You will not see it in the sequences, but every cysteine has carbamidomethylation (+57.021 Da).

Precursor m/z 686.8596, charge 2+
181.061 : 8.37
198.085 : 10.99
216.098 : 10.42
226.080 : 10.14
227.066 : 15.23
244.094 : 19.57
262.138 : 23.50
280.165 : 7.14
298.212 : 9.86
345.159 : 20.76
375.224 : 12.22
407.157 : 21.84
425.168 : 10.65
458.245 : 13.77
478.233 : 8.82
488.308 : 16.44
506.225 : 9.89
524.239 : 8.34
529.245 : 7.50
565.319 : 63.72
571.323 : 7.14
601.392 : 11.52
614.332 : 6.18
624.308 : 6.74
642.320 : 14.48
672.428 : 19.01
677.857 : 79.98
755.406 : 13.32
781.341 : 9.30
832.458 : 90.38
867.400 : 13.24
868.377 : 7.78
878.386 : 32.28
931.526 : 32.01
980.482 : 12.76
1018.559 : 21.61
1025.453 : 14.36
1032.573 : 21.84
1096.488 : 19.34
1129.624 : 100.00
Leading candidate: QDPTVCALLIDK, probability 99%
Mods: only the fixed ones | Calculated monoisotopic mass: 1371.7068 Da | Precursor error: -1.6 ppm | Share of listed intensity explained: 75% | Bonds covered: 9 of 11 | Taxon: Sus scrofa
Annotated peaks:
mz,ion
216.098,a2
226.080,b2-18
227.066,b2-17
244.094,b2
262.138,y2
298.212,internal ALL
345.159,internal CAL
375.224,y3
425.168,b4-17
458.245,internal CALL
488.308,y4
524.239,b5-17
529.245,internal PTVCA
565.319,y10^2
601.392,y5
672.428,y6
677.857,p-18^2
832.458,y7
867.400,b8-18
868.377,b8-17
931.526,y8
980.482,b9-18
1032.573,y9
1129.624,y10

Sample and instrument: Species sampled: Sus scrofa domesticus. The proteins had been digested by trypsin. The peptides were measured on TripleTOF 5600.